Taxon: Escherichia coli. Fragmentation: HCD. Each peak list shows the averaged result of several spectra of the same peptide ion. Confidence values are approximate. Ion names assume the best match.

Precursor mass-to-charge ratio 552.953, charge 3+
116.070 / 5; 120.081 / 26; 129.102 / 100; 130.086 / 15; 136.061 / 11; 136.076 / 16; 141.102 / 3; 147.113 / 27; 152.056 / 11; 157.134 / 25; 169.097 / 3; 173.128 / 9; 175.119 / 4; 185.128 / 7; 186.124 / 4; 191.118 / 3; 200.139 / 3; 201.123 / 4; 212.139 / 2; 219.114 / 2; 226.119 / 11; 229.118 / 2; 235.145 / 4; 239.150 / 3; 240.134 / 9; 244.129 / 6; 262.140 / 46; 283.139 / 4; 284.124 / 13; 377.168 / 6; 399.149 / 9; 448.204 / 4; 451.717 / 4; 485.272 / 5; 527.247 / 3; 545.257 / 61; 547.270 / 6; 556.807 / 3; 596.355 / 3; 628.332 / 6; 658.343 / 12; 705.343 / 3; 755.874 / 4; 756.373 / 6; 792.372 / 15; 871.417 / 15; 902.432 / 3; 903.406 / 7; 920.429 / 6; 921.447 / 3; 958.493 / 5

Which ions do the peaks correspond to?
{"129.102": "y1-H2O", "545.257": "y5", "262.140": "y2", "147.113": "y1", "120.081": "b2-H2O^2", "871.417": "b8", "130.086": "y1-NH3", "284.124": "int. PAD", "658.343": "y6", "240.134": "b2-NH3", "399.149": "int. PADD", "377.168": "y3", "628.332": "b5", "756.373": "b14^2+i", "244.129": "y2-H2O", "485.272": "b4", "958.493": "y9", "448.204": "y4", "755.874": "b14^2", "201.123": "int. VE-CO", "239.150": "b2-H2O", "527.247": "y5-H2O", "169.097": "int. PA", "141.102": "int. PA-CO", "556.807": "b10^2", "229.118": "int. VE"}

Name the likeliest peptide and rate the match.
* KQVEE[Methyl]AGDKLPADDK | 90%
* KQVE[Methyl]EAGDKLPADDK | 10%
The doubt is over which residue is modified.

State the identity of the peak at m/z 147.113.
Peak at m/z 147.113, assigned y1: the last residue (K), charge 1+.

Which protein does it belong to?
Chaperone protein DnaK (dnaK, P0A6Y8), residues 548 to 562.

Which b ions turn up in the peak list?
b4, b5, b8, b10 and b14.